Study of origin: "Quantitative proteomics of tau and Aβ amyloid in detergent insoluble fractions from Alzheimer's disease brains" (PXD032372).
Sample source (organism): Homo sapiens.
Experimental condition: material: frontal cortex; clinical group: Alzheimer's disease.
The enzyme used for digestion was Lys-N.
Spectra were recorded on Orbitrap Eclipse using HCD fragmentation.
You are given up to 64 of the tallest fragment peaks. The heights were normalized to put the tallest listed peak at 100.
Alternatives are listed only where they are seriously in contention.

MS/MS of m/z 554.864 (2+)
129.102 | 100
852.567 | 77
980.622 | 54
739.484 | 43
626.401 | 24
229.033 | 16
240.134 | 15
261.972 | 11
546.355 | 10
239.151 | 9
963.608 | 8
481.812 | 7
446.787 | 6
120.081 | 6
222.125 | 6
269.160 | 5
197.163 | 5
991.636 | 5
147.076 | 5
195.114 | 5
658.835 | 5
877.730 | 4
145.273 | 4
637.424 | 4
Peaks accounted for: b2-H2O at 239.151 | b2-NH3 at 240.134 | b8^2+ at 446.787 | prec-NH3^2+ at 546.355 | y6 at 626.401 | y7 at 739.484 | y8 at 852.567 | y9-NH3 at 963.608 | y9 at 980.622 | b9 at 991.636
What it could be:
1) KQIIGRPVVV, probability 0.99
Modifications: none
Monoisotopic mass: 1107.7128 Da
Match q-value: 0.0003
Precursor neutral mass: 1107.713 Da
Order not shown by the fragments: G5-V8